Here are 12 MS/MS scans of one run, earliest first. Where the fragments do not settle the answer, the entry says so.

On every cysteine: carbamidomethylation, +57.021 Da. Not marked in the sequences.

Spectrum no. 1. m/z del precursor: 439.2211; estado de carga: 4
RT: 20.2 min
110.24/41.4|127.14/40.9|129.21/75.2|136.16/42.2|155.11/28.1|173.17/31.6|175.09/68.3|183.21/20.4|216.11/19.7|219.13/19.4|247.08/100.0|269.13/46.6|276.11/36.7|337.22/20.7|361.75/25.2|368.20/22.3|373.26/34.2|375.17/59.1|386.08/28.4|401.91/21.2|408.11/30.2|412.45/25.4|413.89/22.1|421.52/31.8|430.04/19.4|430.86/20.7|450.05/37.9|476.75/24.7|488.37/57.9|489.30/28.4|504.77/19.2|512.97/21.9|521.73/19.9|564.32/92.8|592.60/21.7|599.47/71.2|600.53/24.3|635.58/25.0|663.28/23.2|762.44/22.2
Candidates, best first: no confident match

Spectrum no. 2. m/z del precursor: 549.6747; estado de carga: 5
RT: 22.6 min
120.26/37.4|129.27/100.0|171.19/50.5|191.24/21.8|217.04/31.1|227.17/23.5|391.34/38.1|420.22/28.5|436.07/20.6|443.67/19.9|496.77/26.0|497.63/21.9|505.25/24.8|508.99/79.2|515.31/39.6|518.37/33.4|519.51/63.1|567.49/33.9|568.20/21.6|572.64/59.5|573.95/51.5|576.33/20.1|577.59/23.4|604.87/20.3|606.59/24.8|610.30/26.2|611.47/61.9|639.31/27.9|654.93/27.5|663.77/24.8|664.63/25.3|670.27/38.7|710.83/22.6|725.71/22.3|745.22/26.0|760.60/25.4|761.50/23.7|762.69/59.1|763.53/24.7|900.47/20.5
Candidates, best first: no confident match

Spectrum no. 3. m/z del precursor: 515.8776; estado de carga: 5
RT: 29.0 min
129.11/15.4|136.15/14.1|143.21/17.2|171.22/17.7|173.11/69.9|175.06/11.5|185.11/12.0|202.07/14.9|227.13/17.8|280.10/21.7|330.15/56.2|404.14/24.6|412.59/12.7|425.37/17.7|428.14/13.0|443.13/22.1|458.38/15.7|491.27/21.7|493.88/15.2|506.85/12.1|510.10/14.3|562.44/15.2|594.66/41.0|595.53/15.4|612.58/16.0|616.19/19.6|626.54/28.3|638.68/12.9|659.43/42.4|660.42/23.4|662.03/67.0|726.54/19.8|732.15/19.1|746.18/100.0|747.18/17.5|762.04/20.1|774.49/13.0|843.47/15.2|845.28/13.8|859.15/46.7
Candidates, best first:
#1 SIGLGRPGGRIEEEAPAPEPATKSR (confidence 0.90)
Intensity explained: 41%
Source protein: MucR family transcriptional regulator (BK022_02285, A0A1S1PA01)
Residues: 132-156
Taxon: Methylorubrum extorquens
Residues whose order the peaks leave open: S1-G5, R6-G9, R10-E13, P16-E19, T22-S24
Fragment annotation:
129.11/15.4 = unknown|136.15/14.1 = unknown|143.21/17.2 = unknown|171.22/17.7 = unknown|173.11/69.9 = a2|175.06/11.5 = y1|185.11/12.0 = unknown|202.07/14.9 = unknown|227.13/17.8 = unknown|280.10/21.7 = unknown|330.15/56.2 = y6++|404.14/24.6 = unknown|412.59/12.7 = unknown|425.37/17.7 = unknown|428.14/13.0 = b5|443.13/22.1 = unknown|458.38/15.7 = unknown|491.27/21.7 = y4|493.88/15.2 = unknown|506.85/12.1 = unknown|510.10/14.3 = unknown|562.44/15.2 = y5|594.66/41.0 = y16+++|595.53/15.4 = unknown|612.58/16.0 = unknown|616.19/19.6 = unknown|626.54/28.3 = unknown|638.68/12.9 = unknown|659.43/42.4 = y6|660.42/23.4 = y6 iso1|662.03/67.0 = b13++|726.54/19.8 = b14++|732.15/19.1 = unknown|746.18/100.0 = unknown|747.18/17.5 = unknown|762.04/20.1 = b15++|774.49/13.0 = unknown|843.47/15.2 = unknown|845.28/13.8 = unknown|859.15/46.7 = unknown

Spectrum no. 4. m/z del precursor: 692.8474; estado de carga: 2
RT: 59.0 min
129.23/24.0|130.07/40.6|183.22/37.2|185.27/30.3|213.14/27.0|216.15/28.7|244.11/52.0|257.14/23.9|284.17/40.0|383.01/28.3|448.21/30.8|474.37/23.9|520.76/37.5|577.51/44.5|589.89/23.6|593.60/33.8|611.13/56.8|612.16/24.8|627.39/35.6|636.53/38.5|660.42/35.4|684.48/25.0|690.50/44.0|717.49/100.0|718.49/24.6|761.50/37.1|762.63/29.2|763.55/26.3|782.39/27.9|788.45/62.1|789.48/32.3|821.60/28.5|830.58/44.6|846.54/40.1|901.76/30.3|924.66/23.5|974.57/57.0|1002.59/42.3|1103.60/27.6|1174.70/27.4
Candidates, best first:
#1 LPAEWAELNGER (confidence 0.90)
Intensity explained: 28%
Source protein: exopolyphosphatase (Mchl_2342, B7KZF5)
Residues: 485-496
Taxon: Methylorubrum extorquens
Residues whose order the peaks leave open: E7-R12
Fragment annotation:
129.23/24.0 = unknown|130.07/40.6 = unknown|183.22/37.2 = a2|185.27/30.3 = unknown|213.14/27.0 = unknown|216.15/28.7 = unknown|244.11/52.0 = unknown|257.14/23.9 = unknown|284.17/40.0 = unknown|383.01/28.3 = unknown|448.21/30.8 = unknown|474.37/23.9 = unknown|520.76/37.5 = unknown|577.51/44.5 = unknown|589.89/23.6 = unknown|593.60/33.8 = unknown|611.13/56.8 = unknown|612.16/24.8 = unknown|627.39/35.6 = unknown|636.53/38.5 = y11++|660.42/35.4 = unknown|684.48/25.0 = unknown|690.50/44.0 = unknown|717.49/100.0 = y6|718.49/24.6 = y6 iso1|761.50/37.1 = unknown|762.63/29.2 = unknown|763.55/26.3 = unknown|782.39/27.9 = unknown|788.45/62.1 = y7|789.48/32.3 = y7 iso1|821.60/28.5 = unknown|830.58/44.6 = unknown|846.54/40.1 = unknown|901.76/30.3 = unknown|924.66/23.5 = unknown|974.57/57.0 = y8|1002.59/42.3 = unknown|1103.60/27.6 = y9|1174.70/27.4 = y10

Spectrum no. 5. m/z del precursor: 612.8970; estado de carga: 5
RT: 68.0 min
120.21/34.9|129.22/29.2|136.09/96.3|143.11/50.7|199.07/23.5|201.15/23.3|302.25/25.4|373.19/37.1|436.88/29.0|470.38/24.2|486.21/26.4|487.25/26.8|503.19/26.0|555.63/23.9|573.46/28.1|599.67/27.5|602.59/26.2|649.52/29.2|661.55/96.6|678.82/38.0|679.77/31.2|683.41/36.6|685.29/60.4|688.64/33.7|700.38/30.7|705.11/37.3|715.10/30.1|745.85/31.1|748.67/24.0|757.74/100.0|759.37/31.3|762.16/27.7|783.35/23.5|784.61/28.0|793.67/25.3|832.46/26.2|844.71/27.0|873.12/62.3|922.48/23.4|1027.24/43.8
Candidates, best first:
#1 VTIIEYASMTCSHCAHFHATTWPVLK (confidence 0.30)
Fragment annotation:
120.21/34.9 = imm F|129.22/29.2 = y1-H2O|136.09/96.3 = imm Y|143.11/50.7 = unknown|199.07/23.5 = unknown|201.15/23.3 = b2|302.25/25.4 = unknown|373.19/37.1 = unknown|436.88/29.0 = unknown|470.38/24.2 = unknown|486.21/26.4 = unknown|487.25/26.8 = unknown|503.19/26.0 = unknown|555.63/23.9 = unknown|573.46/28.1 = unknown|599.67/27.5 = unknown|602.59/26.2 = unknown|649.52/29.2 = unknown|661.55/96.6 = unknown|678.82/38.0 = unknown|679.77/31.2 = unknown|683.41/36.6 = unknown|685.29/60.4 = y17+++|688.64/33.7 = unknown|700.38/30.7 = unknown|705.11/37.3 = unknown|715.10/30.1 = unknown|745.85/31.1 = unknown|748.67/24.0 = unknown|757.74/100.0 = y19+++|759.37/31.3 = unknown|762.16/27.7 = unknown|783.35/23.5 = unknown|784.61/28.0 = y13++|793.67/25.3 = unknown|832.46/26.2 = unknown|844.71/27.0 = y7 or y14-NH3++|873.12/62.3 = unknown|922.48/23.4 = b16-H2O++|1027.24/43.8 = y17++

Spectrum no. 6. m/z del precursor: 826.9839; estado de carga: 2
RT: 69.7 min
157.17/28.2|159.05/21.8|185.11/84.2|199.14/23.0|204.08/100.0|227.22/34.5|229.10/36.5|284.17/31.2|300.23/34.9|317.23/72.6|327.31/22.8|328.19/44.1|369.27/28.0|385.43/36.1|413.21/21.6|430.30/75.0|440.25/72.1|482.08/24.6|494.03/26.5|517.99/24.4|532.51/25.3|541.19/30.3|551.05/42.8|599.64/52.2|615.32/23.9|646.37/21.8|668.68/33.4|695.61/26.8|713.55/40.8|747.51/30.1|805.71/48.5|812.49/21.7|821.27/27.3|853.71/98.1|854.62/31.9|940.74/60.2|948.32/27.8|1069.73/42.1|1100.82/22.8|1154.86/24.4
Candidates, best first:
#1 LLTAVGASKVCKHIR (confidence 0.40)
Fragment annotation:
157.17/28.2 = y1-H2O|159.05/21.8 = unknown|185.11/84.2 = unknown|199.14/23.0 = a2|204.08/100.0 = unknown|227.22/34.5 = b2|229.10/36.5 = unknown|284.17/31.2 = unknown|300.23/34.9 = a3|317.23/72.6 = unknown|327.31/22.8 = unknown|328.19/44.1 = b3|369.27/28.0 = unknown|385.43/36.1 = unknown|413.21/21.6 = unknown|430.30/75.0 = unknown|440.25/72.1 = unknown|482.08/24.6 = unknown|494.03/26.5 = unknown|517.99/24.4 = unknown|532.51/25.3 = unknown|541.19/30.3 = unknown|551.05/42.8 = b11++|599.64/52.2 = unknown|615.32/23.9 = b12++|646.37/21.8 = unknown|668.68/33.4 = unknown|695.61/26.8 = b8-H2O or y5-H2O|713.55/40.8 = y5 or b8|747.51/30.1 = unknown|805.71/48.5 = unknown|812.49/21.7 = y6|821.27/27.3 = unknown|853.71/98.1 = unknown|854.62/31.9 = unknown|940.74/60.2 = y7 or b10|948.32/27.8 = unknown|1069.73/42.1 = unknown|1100.82/22.8 = b11|1154.86/24.4 = unknown

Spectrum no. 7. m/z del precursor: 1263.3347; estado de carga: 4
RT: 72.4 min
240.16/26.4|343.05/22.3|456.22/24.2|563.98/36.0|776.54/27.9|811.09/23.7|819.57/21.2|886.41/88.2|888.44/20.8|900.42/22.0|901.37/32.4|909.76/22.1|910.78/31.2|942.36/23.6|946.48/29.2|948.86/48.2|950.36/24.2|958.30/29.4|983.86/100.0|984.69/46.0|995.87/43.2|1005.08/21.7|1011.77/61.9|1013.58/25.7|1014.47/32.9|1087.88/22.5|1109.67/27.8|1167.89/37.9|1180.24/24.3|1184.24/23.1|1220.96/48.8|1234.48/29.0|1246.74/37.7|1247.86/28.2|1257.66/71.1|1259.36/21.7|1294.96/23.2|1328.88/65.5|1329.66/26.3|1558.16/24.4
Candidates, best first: unknown

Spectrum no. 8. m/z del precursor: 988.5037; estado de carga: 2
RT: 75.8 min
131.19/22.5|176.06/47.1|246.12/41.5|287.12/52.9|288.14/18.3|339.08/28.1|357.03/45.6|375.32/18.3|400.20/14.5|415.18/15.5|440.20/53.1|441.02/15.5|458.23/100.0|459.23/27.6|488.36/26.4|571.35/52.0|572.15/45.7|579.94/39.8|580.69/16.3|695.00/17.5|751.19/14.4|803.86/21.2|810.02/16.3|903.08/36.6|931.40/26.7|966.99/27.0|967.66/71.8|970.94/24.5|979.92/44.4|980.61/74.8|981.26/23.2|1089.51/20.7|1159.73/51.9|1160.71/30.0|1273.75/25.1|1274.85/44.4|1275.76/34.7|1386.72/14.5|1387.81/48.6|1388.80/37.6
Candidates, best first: unassigned

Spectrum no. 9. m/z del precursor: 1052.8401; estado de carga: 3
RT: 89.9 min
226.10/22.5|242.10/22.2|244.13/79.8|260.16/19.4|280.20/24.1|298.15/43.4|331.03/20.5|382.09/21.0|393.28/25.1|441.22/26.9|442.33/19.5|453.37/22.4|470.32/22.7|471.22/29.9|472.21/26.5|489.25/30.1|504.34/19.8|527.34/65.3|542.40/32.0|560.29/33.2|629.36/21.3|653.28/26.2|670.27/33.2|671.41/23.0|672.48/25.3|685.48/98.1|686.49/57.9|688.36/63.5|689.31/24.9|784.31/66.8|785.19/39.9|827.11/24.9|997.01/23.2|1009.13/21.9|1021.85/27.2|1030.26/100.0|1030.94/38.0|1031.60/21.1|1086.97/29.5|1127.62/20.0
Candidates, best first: unidentified

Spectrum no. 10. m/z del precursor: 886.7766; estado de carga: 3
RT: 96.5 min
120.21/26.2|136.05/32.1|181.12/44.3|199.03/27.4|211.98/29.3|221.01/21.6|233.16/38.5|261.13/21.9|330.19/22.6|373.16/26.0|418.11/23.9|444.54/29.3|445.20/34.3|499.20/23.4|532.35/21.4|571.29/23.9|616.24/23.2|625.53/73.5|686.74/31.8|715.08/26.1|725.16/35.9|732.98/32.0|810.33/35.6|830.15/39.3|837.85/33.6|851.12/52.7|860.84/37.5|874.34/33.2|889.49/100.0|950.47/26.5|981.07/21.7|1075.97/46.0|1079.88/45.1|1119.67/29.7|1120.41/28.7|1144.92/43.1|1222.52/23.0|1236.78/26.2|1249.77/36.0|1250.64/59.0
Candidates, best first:
#1 LFSALDGFVSTEAAPTYPPYNIER (confidence 0.90)
Intensity explained: 24%
Source protein: Heat shock protein Hsp20 (Mchl_5016, B7KTG1)
Residues: 19-42
Taxon: Methylorubrum extorquens
Residues whose order the peaks leave open: L1-F2, S3-L5, D6-V9, S10-A14, P15-R24
Fragment annotation:
120.21/26.2 = imm F|136.05/32.1 = imm Y|181.12/44.3 = unknown|199.03/27.4 = unknown|211.98/29.3 = unknown|221.01/21.6 = unknown|233.16/38.5 = a2|261.13/21.9 = b2|330.19/22.6 = b3-H2O|373.16/26.0 = unknown|418.11/23.9 = unknown|444.54/29.3 = unknown|445.20/34.3 = unknown|499.20/23.4 = unknown|532.35/21.4 = b5|571.29/23.9 = unknown|616.24/23.2 = unknown|625.53/73.5 = b12-H2O++ or y10++|686.74/31.8 = unknown|715.08/26.1 = unknown|725.16/35.9 = unknown|732.98/32.0 = unknown|810.33/35.6 = unknown|830.15/39.3 = unknown|837.85/33.6 = unknown|851.12/52.7 = unknown|860.84/37.5 = unknown|874.34/33.2 = unknown|889.49/100.0 = unknown|950.47/26.5 = b9|981.07/21.7 = unknown|1075.97/46.0 = unknown|1079.88/45.1 = unknown|1119.67/29.7 = unknown|1120.41/28.7 = y20++ or b11-H2O|1144.92/43.1 = unknown|1222.52/23.0 = unknown|1236.78/26.2 = unknown|1249.77/36.0 = y10|1250.64/59.0 = unknown

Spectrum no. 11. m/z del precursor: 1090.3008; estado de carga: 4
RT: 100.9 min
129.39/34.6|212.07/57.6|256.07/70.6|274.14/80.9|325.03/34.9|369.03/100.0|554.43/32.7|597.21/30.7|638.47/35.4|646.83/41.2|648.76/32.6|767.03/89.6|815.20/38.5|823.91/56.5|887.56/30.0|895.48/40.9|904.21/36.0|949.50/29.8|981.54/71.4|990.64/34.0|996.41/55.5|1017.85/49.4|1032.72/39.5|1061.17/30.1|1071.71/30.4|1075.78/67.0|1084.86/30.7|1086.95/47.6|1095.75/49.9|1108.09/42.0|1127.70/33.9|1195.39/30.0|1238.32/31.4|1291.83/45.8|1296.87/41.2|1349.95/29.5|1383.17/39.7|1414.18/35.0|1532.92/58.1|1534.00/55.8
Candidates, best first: unknown

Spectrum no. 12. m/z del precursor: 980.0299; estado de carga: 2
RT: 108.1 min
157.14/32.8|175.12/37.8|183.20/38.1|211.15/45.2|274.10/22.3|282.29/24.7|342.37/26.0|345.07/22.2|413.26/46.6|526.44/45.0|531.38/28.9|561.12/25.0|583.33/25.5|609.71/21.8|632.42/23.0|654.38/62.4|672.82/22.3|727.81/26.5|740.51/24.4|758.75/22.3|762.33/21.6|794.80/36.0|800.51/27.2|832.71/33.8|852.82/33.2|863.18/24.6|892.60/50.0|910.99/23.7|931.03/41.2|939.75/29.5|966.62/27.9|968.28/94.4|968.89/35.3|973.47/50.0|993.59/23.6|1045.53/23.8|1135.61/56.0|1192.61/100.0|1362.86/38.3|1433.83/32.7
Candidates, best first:
#1 ALPLMAGIGGWLFTGEGLR (confidence 0.98)
Intensity explained: 40%
Residues whose order the peaks leave open: A1-P3, L4-M5, G10-W11, L12-F13, G15-E16, G17-L18
Fragment annotation:
157.14/32.8 = a2 or y1-H2O|175.12/37.8 = y1|183.20/38.1 = unknown|211.15/45.2 = unknown|274.10/22.3 = unknown|282.29/24.7 = b3|342.37/26.0 = unknown|345.07/22.2 = y3|413.26/46.6 = unknown|526.44/45.0 = b5|531.38/28.9 = y5|561.12/25.0 = unknown|583.33/25.5 = unknown|609.71/21.8 = unknown|632.42/23.0 = y6|654.38/62.4 = b7|672.82/22.3 = unknown|727.81/26.5 = unknown|740.51/24.4 = unknown|758.75/22.3 = unknown|762.33/21.6 = y7-NH3|794.80/36.0 = unknown|800.51/27.2 = unknown|832.71/33.8 = unknown|852.82/33.2 = unknown|863.18/24.6 = unknown|892.60/50.0 = y8|910.99/23.7 = unknown|931.03/41.2 = unknown|939.75/29.5 = unknown|966.62/27.9 = unknown|968.28/94.4 = unknown|968.89/35.3 = unknown|973.47/50.0 = unknown|993.59/23.6 = unknown|1045.53/23.8 = unknown|1135.61/56.0 = y10|1192.61/100.0 = y11|1362.86/38.3 = y13|1433.83/32.7 = y14

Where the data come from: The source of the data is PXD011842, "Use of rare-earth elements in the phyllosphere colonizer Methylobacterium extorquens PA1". The sample analysed here came from Methylorubrum extorquens PA1. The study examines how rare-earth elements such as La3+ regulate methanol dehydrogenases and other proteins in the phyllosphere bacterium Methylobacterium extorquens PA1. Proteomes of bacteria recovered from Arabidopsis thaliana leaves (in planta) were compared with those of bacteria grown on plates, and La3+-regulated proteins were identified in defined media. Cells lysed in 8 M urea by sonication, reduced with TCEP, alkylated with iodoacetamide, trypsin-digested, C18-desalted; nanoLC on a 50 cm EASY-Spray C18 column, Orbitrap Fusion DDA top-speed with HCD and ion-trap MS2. Sample conditions: strain: PA1; material: bacterial cells. Enzyme: trypsin. Run on Orbitrap Fusion, fragmented with HCD. Fragments were measured at unit resolution, so match them within 0.5 m/z.